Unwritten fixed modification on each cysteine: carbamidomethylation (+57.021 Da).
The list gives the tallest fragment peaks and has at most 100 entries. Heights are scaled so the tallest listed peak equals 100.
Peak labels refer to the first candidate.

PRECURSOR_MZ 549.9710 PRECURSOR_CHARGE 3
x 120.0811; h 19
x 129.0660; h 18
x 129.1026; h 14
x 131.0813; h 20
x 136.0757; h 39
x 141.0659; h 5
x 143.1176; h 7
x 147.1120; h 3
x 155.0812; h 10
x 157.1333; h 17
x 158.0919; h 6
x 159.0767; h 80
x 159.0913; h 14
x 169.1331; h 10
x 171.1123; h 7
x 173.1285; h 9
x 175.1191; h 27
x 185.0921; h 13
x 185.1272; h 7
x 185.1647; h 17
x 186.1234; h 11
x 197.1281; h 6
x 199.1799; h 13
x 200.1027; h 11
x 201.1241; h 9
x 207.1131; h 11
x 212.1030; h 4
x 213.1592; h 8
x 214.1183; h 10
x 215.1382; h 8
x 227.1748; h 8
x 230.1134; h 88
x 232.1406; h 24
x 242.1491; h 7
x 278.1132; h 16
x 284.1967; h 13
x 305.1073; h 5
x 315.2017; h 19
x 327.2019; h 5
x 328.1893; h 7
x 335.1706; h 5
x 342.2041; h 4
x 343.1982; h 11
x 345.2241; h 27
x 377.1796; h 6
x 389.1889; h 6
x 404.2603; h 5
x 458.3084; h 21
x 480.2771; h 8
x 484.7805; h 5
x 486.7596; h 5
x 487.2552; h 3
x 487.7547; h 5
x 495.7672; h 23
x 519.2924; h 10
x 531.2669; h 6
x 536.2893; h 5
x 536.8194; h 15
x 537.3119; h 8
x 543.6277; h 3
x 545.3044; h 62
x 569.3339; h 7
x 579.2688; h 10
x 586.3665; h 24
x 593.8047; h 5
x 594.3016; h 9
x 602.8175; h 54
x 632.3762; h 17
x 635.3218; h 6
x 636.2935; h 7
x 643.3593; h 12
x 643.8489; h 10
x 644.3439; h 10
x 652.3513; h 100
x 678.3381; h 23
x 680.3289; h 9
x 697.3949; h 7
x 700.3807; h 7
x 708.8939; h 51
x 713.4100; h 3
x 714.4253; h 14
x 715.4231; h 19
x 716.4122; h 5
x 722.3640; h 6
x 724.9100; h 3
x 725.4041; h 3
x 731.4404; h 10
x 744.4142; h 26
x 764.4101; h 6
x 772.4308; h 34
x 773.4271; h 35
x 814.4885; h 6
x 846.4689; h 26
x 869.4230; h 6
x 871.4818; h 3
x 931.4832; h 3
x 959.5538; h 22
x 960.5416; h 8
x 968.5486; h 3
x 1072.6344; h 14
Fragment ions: y1+ +R = 175.1191; y3+ +TK = 404.2603; y4+ +D = 519.2924; y5+ +L = 632.3762; y6+ +V = 731.4404; y7+ +D = 846.4689; y8+ +L = 959.5538; y8++ = 480.2771; y9+ +L = 1072.6344; y9++ = 536.8194; y12++ +YNV = 724.9100; b2+ +AG = 129.0660; b3+ +A = 200.1027; y1-NH3+ = 158.0919; y6-NH3+ = 714.4253; immonium Y = 136.0757
Best hit: AGAYNVLLDVLDTKR
Assignment confidence: 90%
PTMs: none
Formula: C73H122N20O23
Precursor mass error: -4.8 ppm
Explained intensity: 16%
Bonds covered: 10 of 14
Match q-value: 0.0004
Protein: Armadillo repeat-containing protein 6 (PSYICH_LOCUS8215, A0A9P0CWU3)
Stretches of unproven order: A1-G2, Y4-V6, T13-K14

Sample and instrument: Species: Psylliodes chrysocephalus. Digestion was done with trypsin. MS2 spectra: HCD, acquired on Q Exactive.